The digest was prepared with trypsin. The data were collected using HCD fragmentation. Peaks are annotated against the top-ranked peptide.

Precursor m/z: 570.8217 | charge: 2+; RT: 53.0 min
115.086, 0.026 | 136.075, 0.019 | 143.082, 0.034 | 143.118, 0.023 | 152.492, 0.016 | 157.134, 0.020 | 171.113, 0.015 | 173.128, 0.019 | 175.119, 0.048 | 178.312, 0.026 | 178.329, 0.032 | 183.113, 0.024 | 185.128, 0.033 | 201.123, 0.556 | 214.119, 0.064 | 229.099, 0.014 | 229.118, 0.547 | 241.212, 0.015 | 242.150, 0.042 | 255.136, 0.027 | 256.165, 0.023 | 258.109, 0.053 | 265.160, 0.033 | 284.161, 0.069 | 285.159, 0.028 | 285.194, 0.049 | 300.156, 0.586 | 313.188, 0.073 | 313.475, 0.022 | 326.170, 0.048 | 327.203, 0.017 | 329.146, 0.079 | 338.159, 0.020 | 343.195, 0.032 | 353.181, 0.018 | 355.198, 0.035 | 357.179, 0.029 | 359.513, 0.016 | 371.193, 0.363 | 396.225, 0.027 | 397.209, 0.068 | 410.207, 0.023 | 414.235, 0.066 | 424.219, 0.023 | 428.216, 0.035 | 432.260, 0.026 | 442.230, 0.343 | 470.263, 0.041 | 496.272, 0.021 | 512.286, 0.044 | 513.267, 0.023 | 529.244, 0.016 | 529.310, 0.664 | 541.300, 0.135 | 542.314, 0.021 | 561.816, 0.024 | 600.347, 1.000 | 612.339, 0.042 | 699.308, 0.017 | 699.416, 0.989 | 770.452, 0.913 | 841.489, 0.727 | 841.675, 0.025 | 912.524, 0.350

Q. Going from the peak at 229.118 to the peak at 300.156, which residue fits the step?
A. The distance between the peaks is 71.038, which fits the residue mass of alanine (A), 71.037.

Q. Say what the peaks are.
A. {"internal-AA-CO": 115.086, "internal-AA": 143.082, "internal-AV-CO": 143.118, "internal-LA-CO": 157.134, "internal-AV": 171.113, "y1": 175.119, "internal-LA": 185.128, "a2": 201.123, "internal-AAA": 214.119, "b2": 229.118, "internal-AAV": 242.150, "internal-LAA": 256.165, "b3": 300.156, "internal-AAAV": 313.188, "internal-LAAA": 327.203, "a4": 343.195, "b4-H2O": 353.181, "internal-VAPS": 355.198, "b4": 371.193, "a5": 414.235, "b5-H2O": 424.219, "y4": 432.260, "b5": 442.230, "y5-NH3": 512.286, "y5": 529.310, "b6": 541.300, "precursor-H2O++": 561.816, "y6": 600.347, "b7": 612.339, "y7": 699.416, "y8": 770.452, "y9": 841.489, "y10": 912.524}

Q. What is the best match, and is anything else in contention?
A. DLAAAVAPSGIR (0.99)